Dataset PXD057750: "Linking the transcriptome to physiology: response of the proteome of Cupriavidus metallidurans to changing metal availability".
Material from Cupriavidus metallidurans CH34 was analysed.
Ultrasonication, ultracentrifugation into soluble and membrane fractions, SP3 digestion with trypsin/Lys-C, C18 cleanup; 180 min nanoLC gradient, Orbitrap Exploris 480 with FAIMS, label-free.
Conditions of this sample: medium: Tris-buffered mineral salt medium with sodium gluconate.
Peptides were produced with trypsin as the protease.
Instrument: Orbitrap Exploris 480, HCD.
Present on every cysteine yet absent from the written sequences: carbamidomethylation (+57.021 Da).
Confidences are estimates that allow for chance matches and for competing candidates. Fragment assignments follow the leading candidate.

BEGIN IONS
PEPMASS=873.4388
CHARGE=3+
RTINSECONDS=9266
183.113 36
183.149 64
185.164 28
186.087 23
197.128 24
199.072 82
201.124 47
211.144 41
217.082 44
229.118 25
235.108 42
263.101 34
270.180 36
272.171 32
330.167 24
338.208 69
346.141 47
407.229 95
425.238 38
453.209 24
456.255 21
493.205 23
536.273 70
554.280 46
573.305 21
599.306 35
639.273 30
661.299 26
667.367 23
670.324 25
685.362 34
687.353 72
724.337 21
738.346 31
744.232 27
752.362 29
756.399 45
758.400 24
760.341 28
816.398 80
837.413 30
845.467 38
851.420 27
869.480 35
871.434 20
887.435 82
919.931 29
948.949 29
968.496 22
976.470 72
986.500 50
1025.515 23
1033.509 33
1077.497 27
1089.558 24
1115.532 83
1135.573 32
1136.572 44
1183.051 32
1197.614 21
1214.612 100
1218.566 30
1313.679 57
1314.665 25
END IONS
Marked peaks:
  183.113 internal-LS-18
  186.087 internal-NA
  197.128 a2
  199.072 internal-SE-18
  201.124 internal-LS
  217.082 internal-SE
  229.118 internal-VE
  330.167 internal-LSE
  338.208 b3
  407.229 b4-18
  425.238 b4
  536.273 b5-18
  554.280 b5
  573.305 y5
  599.306 y11-17(2+)
  667.367 b6
  670.324 y6-17
  687.353 y6
  816.398 y7
  887.435 y8
  919.931 y17(2+)
  968.496 y9-18
  976.470 y18(2+)
  986.500 y9
  1115.532 y10
  1197.614 y22(2+)
  1214.612 y11
  1313.679 y12
Peptide matches:
1. [Glu->pyro-Glu]-ELLSEILSDEGHVVEVAENAQQAR: more likely than not
Precursor neutral mass: 2617.295 Da